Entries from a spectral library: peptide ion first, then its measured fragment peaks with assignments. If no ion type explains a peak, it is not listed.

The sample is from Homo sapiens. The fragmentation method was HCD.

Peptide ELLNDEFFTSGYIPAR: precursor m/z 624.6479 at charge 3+
120.0815	100	immonium F
136.0762	33	immonium Y
141.1028	6	internal PA-CO
169.0974	7	internal PA
172.1081	7	y3²⁺
175.1196	22	y1
183.1498	15	internal IP-CO
211.1445	9	internal IP
215.1398	30	a2
225.1242	7	b2-H2O
228.1354	6	internal LN
230.0779	9	internal ND
231.1139	5	internal FT-H2O
243.1357	14	b2
245.0770	7	internal DE
249.1238	6	internal FT
308.1242	8	internal SGY
326.1829	21	y3-NH3
343.2097	84	y3
359.1199	11	internal NDE
392.1469	6	internal DEF
456.2950	35	y4
506.1870	7	internal NDEF
567.2804	9	b5-H2O
619.3605	36	y5
676.3801	79	y6
696.3201	9	b6-H2O
714.3313	8	b6
763.4122	82	y7
844.3834	9	b7-NH3
861.4002	13	b7
864.4606	41	y8
993.5223	10	y9-H2O
1011.5252	9	y9
Confidence: 0.99

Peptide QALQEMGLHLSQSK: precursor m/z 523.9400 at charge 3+
110.0718	53	immonium H
129.1027	35	y1-H2O
130.0865	13	y1-NH3
147.1133	20	y1
172.1087	21	a2
182.0928	23	b2-H2O
200.1031	19	b2
201.1234	17	internal LS
234.1456	32	y2
242.1495	20	internal LQ
251.1509	26	internal LH
258.1082	14	internal QE
296.1609	18	b3-NH3
313.1870	25	b3
350.1942	50	y6²⁺
423.2395	13	b4-H2O
435.2469	37	y8²⁺
449.2355	60	y4
495.7448	15	b9-H2O²⁺
500.7688	40	y9²⁺
517.9380	90	p-H2O³⁺
544.3156	14	y5-H2O
552.2793	34	b5-H2O
556.2841	43	y10-H2O²⁺
562.3208	66	y5
565.2824	53	y10²⁺
620.3130	19	y11-H2O²⁺
620.8069	100	y11-NH3²⁺
629.3201	16	y11²⁺
685.8615	17	y12²⁺
699.3788	54	y6
721.3708	13	y13²⁺
740.3416	25	b7-H2O
853.4158	24	b8-H2O
869.4870	39	y8
1000.5308	16	y9
1129.5734	14	y10
Confidence: 0.99

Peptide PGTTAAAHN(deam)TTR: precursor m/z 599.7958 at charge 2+
110.0716	11	immonium H
155.0820	32	b2
175.1195	12	y1
238.1199	14	b3-H2O
256.1291	32	b3
377.2145	40	y3
410.2072	20	b5-H2O
421.7111	12	y8²⁺
492.2404	32	y4
513.7520	12	y10-H2O²⁺
522.7584	15	y10²⁺
551.2650	35	y11²⁺
590.7901	49	p-H2O²⁺
629.2992	44	y5
700.3406	54	y6
771.3767	100	y7
842.4094	68	y8
943.4560	43	y9
1044.5138	12	y10
1045.5238	12	y10 13C
1101.5312	31	y11
Confidence: 0.99

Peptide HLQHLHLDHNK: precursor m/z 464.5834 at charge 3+
110.0723	100	immonium H
129.1031	24	y1-H2O
130.0872	9	y1-NH3
147.1137	8	y1
223.1566	36	a2
225.0992	4	internal DH-CO
244.1305	7	y2-NH3
251.1517	49	b2
252.1101	9	internal HN
253.0941	15	internal DH
258.6391	5	b4²⁺
261.1574	15	y2
361.2004	27	b3-H2O
366.1791	14	internal HLD
367.1377	4	internal DHN
379.2107	18	b3
381.1885	6	y3-NH3
382.1968	5	y6²⁺
383.7108	7	b6²⁺
398.2173	14	y3
488.2763	8	a4
497.7679	9	b8²⁺
498.2657	9	b8²⁺ 13C
499.2449	6	b4-NH3
503.2385	5	internal HLDH
513.2444	7	y4
516.2706	19	b4
601.3605	9	a5
608.3180	4	y5-H2O
626.3286	9	y5
629.3594	15	b5
745.3829	5	y6-H2O
746.3666	4	y6-NH3
763.3890	10	y6
766.4135	4	b6
994.5309	8	b8
Confidence: 0.99